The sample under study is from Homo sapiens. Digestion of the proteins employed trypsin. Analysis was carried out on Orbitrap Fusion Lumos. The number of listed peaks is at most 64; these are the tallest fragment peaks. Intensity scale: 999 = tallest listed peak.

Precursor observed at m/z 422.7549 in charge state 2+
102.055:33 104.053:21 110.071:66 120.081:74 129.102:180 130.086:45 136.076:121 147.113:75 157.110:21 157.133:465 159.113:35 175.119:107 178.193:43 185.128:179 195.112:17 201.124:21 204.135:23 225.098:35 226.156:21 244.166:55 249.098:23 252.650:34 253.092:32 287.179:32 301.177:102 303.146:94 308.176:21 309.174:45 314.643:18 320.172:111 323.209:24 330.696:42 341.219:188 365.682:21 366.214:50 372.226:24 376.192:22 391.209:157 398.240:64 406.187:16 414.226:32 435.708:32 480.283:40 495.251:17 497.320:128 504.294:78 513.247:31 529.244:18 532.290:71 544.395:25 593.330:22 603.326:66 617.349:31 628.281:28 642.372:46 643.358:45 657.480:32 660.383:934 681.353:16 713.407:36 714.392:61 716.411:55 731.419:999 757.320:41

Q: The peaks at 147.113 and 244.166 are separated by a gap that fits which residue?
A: With a residue mass of 97.053, proline (P) matches the gap of 97.053.

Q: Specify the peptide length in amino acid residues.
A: Peptide length = 7 residues.

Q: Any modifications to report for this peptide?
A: No, none.

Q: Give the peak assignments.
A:
147.113	y1
244.166	y2
341.219	y3
497.320	y4
660.383	y5
330.696	y5^2
731.419	y6
366.214	y6^2
185.128	b2
504.294	b4
252.650	b4^2
301.177	b5^2
129.102	y1-H2O
130.086	y1-NH3
226.156	y2-H2O
323.209	y3-H2O
643.358	y5-NH3
714.392	y6-NH3
157.133	a2
195.112	PP internal
320.172	YR internal
391.209	AYR internal
136.076	immonium Y

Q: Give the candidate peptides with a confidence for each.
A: LAYRPPK
How sure: firm, 99%
Close rivals: none close

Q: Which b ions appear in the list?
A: b2, b4 and b5.

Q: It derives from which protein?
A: Cytochrome c1, heme protein, mitochondrial (CYC1, P08574), residues 319 to 325.

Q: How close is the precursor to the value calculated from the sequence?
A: Calc. m/z 422.7556, error -1.7 ppm.